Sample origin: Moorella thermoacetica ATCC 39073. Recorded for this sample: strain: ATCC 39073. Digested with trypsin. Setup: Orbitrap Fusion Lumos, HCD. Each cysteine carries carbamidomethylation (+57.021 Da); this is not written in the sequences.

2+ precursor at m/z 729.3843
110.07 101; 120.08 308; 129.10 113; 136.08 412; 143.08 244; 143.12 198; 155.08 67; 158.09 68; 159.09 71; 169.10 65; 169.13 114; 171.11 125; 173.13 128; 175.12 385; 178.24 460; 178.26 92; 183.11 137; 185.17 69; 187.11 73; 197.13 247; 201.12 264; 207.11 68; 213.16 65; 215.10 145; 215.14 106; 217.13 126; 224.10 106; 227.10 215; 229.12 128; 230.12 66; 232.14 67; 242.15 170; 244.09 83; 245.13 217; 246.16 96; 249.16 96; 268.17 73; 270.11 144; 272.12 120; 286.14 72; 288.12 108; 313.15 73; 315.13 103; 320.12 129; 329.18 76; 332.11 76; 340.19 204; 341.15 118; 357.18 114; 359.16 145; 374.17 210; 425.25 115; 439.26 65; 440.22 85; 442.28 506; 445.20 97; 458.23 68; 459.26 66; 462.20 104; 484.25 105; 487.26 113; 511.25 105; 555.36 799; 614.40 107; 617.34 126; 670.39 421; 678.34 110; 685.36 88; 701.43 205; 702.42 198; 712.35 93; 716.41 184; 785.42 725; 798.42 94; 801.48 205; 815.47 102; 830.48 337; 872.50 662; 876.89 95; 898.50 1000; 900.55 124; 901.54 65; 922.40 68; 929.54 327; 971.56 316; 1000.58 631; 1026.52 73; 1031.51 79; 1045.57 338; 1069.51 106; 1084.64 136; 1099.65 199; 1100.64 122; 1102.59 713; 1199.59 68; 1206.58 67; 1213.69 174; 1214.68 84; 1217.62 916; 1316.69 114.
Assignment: AAVNGFLDDLPVAR (fairly high, 90%)
Modified residues: none
Formula: C65H104N18O20
Monoisotopic mass: 1456.7674 Da
Precursor mass error: -9.2 ppm
Intensity explained: 32%
Bond coverage: 11 of 13
Observed mass: 1456.754 Da
Termini: one end was not made by the enzyme
Fragment matches: 120.08 imm. F; 143.08 b2; 158.09 y1-NH3; 175.12 y1; 242.15 b3; 246.16 y2; 268.17 internal PVA; 425.25 y4-NH3; 442.28 y4; 555.36 y5; 670.39 y6; 685.36 y13-NH3^2; 785.42 y7; 898.50 y8; 1045.57 y9; 1102.59 y10